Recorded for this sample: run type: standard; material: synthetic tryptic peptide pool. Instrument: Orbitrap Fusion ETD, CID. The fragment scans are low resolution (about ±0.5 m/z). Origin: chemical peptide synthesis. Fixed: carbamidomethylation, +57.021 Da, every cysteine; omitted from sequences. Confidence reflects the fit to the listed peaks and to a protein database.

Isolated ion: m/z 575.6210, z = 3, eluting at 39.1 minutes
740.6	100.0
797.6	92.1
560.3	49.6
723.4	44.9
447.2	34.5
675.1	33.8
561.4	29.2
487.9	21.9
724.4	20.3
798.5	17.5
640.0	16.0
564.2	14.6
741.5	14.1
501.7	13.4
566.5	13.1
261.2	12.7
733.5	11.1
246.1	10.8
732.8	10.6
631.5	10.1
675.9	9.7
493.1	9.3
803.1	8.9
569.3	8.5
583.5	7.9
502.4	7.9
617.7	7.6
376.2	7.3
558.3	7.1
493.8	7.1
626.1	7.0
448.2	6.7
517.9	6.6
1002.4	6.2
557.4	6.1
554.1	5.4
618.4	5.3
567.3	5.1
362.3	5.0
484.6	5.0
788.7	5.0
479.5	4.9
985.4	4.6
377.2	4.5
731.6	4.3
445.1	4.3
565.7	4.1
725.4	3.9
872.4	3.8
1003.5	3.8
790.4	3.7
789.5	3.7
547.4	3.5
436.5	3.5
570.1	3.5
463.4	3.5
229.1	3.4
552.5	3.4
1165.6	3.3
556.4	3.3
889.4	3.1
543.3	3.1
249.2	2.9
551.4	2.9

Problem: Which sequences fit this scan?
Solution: MNMNLRELYLADNK
Confidence: 99%

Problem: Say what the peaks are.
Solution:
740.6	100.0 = y12++
797.6	92.1 = y13++
560.3	49.6 = y5
723.4	44.9 = y6
447.2	34.5 = y4
675.1	33.8 = y11++
561.4	29.2 = ?
487.9	21.9 = ?
724.4	20.3 = y6 iso1
798.5	17.5 = ?
640.0	16.0 = b10++
564.2	14.6 = ?
741.5	14.1 = ?
501.7	13.4 = b8++
566.5	13.1 = ?
261.2	12.7 = y2
733.5	11.1 = ?
246.1	10.8 = b2
732.8	10.6 = b12++
631.5	10.1 = ?
675.9	9.7 = ?
493.1	9.3 = b8-H2O++ or b8-NH3++
803.1	8.9 = ?
569.3	8.5 = ?
583.5	7.9 = b9++
502.4	7.9 = ?
617.7	7.6 = ?
376.2	7.3 = y3
558.3	7.1 = ?
493.8	7.1 = ?
626.1	7.0 = ?
448.2	6.7 = y4 iso1
517.9	6.6 = ?
1002.4	6.2 = b8
557.4	6.1 = ?
554.1	5.4 = ?
618.4	5.3 = ?
567.3	5.1 = ?
362.3	5.0 = y6++
484.6	5.0 = ?
788.7	5.0 = ?
479.5	4.9 = ?
985.4	4.6 = ?
377.2	4.5 = ?
731.6	4.3 = ?
445.1	4.3 = ?
565.7	4.1 = ?
725.4	3.9 = ?
872.4	3.8 = b7-NH3
1003.5	3.8 = b8 iso1
790.4	3.7 = ?
789.5	3.7 = ?
547.4	3.5 = ?
436.5	3.5 = ?
570.1	3.5 = ?
463.4	3.5 = ?
229.1	3.4 = b2-NH3
552.5	3.4 = ?
1165.6	3.3 = b9
556.4	3.3 = ?
889.4	3.1 = b7
543.3	3.1 = y5-NH3
249.2	2.9 = ?
551.4	2.9 = ?

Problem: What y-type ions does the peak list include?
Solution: y2, y3, y4, y5, y6, y11, y12 and y13.

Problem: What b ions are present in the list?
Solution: b2, b7, b8, b9, b10 and b12.

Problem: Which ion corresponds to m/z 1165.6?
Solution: m/z 1165.6 = b9; the first 9 residues (MNMNLRELY), charge 1+.

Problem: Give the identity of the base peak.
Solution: For m/z 740.6, the assignment is y12++: the last 12 residues (MNLRELYLADNK), charge 2+.